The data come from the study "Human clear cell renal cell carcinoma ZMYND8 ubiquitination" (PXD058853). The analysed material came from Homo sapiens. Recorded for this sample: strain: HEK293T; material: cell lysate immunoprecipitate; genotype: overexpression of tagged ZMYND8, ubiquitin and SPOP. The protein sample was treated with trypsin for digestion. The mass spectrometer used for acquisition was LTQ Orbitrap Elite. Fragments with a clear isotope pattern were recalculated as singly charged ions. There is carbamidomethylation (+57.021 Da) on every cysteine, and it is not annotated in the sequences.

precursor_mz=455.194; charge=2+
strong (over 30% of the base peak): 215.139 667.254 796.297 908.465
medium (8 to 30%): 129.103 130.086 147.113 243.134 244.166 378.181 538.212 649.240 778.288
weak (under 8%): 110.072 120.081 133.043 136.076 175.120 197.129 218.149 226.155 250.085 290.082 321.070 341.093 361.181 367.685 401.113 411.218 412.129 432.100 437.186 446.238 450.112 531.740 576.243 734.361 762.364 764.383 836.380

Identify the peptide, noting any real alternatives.
LEECCAK
Confidence: firm
Next best: none

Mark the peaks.
147.113: y1
218.149: y2
378.181: y3
538.212: y4
667.254: y5
796.297: y6
243.134: b2
129.103: y1-H2O
130.086: y1-NH3
649.240: y5-H2O
778.288: y6-H2O
215.139: a2
290.082: EC internal
321.070: CC internal
432.100: ECC-H2O internal
450.112: ECC internal
133.043: imm(C(cam))

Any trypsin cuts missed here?
Missed cleavages: none.

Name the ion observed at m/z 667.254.
m/z 667.254 is due to y5, that is, the last 5 residues (ECCAK), charge 1+.

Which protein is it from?
Albumin (ALB, P02769, Bos taurus), residues 380 to 386.

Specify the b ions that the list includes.
b2.